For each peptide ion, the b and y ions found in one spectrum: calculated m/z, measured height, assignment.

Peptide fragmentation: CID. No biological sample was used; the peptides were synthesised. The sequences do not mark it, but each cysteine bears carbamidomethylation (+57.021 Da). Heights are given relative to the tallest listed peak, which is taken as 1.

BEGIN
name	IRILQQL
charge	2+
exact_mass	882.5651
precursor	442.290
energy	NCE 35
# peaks
132.102:0.06 y1
260.160:0.24 y2
270.192:0.17 b2
312.713:0.12 b5++
376.742:1.00 b6++
383.277:0.06 b3
385.748:0.03 y6++
388.219:0.16 y3
496.361:0.43 b4
501.303:0.03 y4
614.387:0.18 y5
624.419:0.64 b5
752.478:0.39 b6
770.488:0.02 y6
END

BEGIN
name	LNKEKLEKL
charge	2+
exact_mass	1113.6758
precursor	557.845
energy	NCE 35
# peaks
243.140:0.41 b4++
260.197:0.36 y2
389.239:0.02 y3
428.250:0.05 b7++
485.272:0.16 b4
492.298:1.00 b8++
501.303:0.30 y8++
502.324:0.02 y4
613.367:0.18 b5
726.451:0.36 b6
759.461:0.02 y6
855.493:0.36 b7
887.556:0.05 y7
END

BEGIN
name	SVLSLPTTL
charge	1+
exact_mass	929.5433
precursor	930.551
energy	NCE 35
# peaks
300.192:0.01 b3
334.197:0.02 y3
387.224:0.01 b4
431.250:1.00 y4
500.308:0.11 b5
544.334:0.10 y5
597.361:0.01 b6
631.366:0.09 y6
698.408:0.04 b7
744.450:0.11 y7
799.456:0.20 b8
END

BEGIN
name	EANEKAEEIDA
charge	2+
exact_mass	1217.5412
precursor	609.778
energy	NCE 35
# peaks
201.087:0.02 b2
205.082:0.22 y2
315.130:0.02 b3
318.166:0.09 y3
386.677:0.02 b7++
388.195:0.02 y7++
444.173:0.09 b4
447.209:0.10 y4
451.199:0.07 b8++
452.717:0.04 y8++
507.741:0.19 b9++
509.738:0.07 y9++
545.257:0.13 y10++
565.254:1.00 b10++
572.267:0.09 b5
576.251:0.10 y5
643.305:0.05 b6
647.288:0.04 y6
772.347:0.13 b7
775.383:0.26 y7
901.390:0.25 b8
904.426:0.07 y8
1014.474:0.48 b9
1018.469:0.04 y9
END

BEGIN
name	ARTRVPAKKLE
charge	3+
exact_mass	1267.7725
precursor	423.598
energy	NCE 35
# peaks
148.060:0.17 y1
228.146:0.02 b2
243.151:0.14 b4++
261.145:0.11 y2
292.685:0.02 b5++
329.193:0.01 b3
343.216:0.04 y6++
376.730:0.03 b7++
389.239:0.06 y3
392.750:0.03 y7++
440.777:0.24 b8++
504.825:1.00 b9++
517.334:0.02 y4
521.324:0.07 y9++
561.367:0.72 b10++
685.424:0.04 y6
END

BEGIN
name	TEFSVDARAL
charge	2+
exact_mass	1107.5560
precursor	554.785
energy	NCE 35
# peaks
203.139:0.22 y2
231.098:0.51 b2
359.240:0.11 y3
378.166:0.21 b3
430.277:0.24 y4
439.740:0.29 y8++
453.719:0.05 b8++
465.198:0.09 b4
489.238:0.31 b9++
504.261:0.02 y9++
545.304:0.92 y5
564.266:0.04 b5
644.373:0.25 y6
679.293:0.09 b6
731.405:0.48 y7
750.330:0.02 b7
878.473:1.00 y8
906.432:0.13 b8
977.469:0.06 b9
END

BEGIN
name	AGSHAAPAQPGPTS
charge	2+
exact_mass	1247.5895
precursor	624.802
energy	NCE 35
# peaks
304.150:0.05 y3
353.157:0.03 b4
424.194:0.02 b5
458.225:0.84 y5
495.231:0.22 b6
521.757:0.01 b12++
572.281:0.18 b13++
586.283:0.04 y6
592.284:0.02 b7
663.321:0.05 b8
754.373:0.24 y8
791.379:1.00 b9
825.410:0.01 y9
945.454:0.07 b11
END

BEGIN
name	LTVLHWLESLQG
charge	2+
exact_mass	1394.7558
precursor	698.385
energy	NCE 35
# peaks
204.098:0.04 y2
317.182:0.03 y3
404.214:0.05 y4
496.782:0.02 b8++
533.257:0.07 y5
540.298:0.12 b9++
541.785:0.03 y9++
564.350:0.19 b5
591.319:0.05 y10++
596.840:0.55 b10++
641.843:0.09 y11++
646.341:0.04 y6
660.869:1.00 b11++
750.430:0.05 b6
832.420:0.02 y7
863.514:0.23 b7
969.479:0.02 y8
992.556:0.33 b8
1079.588:0.18 b9
1082.563:0.01 y9
1192.672:0.26 b10
END

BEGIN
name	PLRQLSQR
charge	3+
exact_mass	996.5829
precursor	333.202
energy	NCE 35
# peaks
175.119:0.02 y1
184.126:0.02 b3++
211.144:0.02 b2
248.156:0.06 b4++
303.178:0.09 y2
304.698:0.05 b5++
316.180:0.06 y5++
348.214:0.02 b6++
367.245:0.01 b3
390.210:0.19 y3
394.230:0.48 y6++
412.243:0.02 b7++
450.772:1.00 y7++
495.304:0.02 b4
503.294:0.03 y4
END

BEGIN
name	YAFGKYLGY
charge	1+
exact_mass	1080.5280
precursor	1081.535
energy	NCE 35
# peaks
382.176:0.03 b3
439.198:0.05 b4
567.293:0.18 b5
643.345:0.05 y5
700.366:0.11 y6
730.356:0.41 b6
843.440:1.00 b7
847.435:0.23 y7
900.461:0.57 b8
918.472:0.10 y8
END

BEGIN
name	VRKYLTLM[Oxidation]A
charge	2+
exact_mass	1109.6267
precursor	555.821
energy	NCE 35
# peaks
237.090:0.42 y2
256.177:0.08 b2
350.174:0.18 y3
381.237:0.03 b6++
384.272:0.12 b3
428.236:0.03 y7++
437.779:0.32 b7++
451.222:0.18 y4
506.286:0.18 y8++
511.297:0.68 b8++
547.335:0.63 b4
564.306:0.03 y5
660.419:0.52 b5
727.370:0.07 y6
761.467:0.35 b6
855.464:0.08 y7
874.551:1.00 b7
END

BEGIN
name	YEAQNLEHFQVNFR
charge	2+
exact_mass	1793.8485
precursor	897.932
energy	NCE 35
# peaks
293.113:0.06 b2
322.187:0.04 y2
364.150:0.04 b3
436.230:0.21 y3
474.246:0.03 y7++
492.209:0.03 b4
493.222:0.01 b8++
535.299:0.21 y4
538.767:0.02 y8++
595.309:0.02 y9++
606.252:0.03 b5
630.786:0.01 b10++
652.331:0.06 y10++
663.357:0.39 y5
716.360:0.08 y11++
719.336:0.06 b6
751.879:1.00 y12++
810.426:0.62 y6
816.400:0.08 y13++
848.378:0.06 b7
947.485:0.84 y7
985.437:0.26 b8
1076.527:0.69 y8
1132.506:0.22 b9
1189.611:0.25 y9
1260.564:0.16 b10
1303.654:0.24 y10
1359.633:0.19 b11
1431.713:0.02 y11
1473.676:0.05 b12
1502.750:0.03 y12
1620.744:0.05 b13
END